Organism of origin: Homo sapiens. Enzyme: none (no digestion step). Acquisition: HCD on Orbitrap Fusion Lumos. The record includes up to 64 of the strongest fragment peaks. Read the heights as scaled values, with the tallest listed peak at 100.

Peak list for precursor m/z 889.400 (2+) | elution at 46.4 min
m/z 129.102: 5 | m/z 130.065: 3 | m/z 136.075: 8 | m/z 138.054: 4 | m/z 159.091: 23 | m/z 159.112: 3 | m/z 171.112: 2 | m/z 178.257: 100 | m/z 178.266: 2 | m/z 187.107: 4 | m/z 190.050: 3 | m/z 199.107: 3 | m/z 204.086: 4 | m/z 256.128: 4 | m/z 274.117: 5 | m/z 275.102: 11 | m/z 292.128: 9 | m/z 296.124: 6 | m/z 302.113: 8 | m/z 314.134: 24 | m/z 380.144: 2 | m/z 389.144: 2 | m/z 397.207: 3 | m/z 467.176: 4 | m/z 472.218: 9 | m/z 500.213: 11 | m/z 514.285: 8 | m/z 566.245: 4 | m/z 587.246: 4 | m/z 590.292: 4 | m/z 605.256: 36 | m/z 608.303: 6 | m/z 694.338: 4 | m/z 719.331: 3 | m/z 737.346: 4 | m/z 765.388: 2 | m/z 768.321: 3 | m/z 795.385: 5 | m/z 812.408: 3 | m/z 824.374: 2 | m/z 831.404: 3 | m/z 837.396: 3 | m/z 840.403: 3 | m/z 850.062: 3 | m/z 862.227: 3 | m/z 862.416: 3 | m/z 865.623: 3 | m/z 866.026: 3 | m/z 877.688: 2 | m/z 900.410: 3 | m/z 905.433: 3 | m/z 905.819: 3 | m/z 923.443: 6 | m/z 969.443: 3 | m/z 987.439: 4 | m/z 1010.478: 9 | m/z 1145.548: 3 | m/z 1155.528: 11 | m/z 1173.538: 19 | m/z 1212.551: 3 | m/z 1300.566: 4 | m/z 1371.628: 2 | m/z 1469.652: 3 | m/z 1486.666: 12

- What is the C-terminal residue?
  S (serine).

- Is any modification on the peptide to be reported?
  Nope.

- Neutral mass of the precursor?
  1776.785 Da, from (m/z − 1.00728) × 2.

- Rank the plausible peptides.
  {"VSSYEKTQSYPTDWS": "99%"}

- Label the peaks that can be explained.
  136.075 -> Y immonium, 159.091 -> W immonium, 159.112 -> a2, 187.107 -> b2, 256.128 -> b3-H2O, 274.117 -> y2-H2O, 292.128 -> y2, 296.124 -> PTD-H2O internal, 314.134 -> PTD internal, 380.144 -> SYE internal, 389.144 -> y3-H2O, 467.176 -> SSYE internal, 500.213 -> PTDW internal, 566.245 -> b5, 587.246 -> y5-H2O, 605.256 -> y5, 694.338 -> b6, 768.321 -> y6, 795.385 -> b7, 905.433 -> b8-H2O, 923.443 -> b8, 1010.478 -> b9, 1145.548 -> a10, 1155.528 -> b10-H2O, 1173.538 -> b10, 1212.551 -> y10, 1371.628 -> b12, 1486.666 -> b13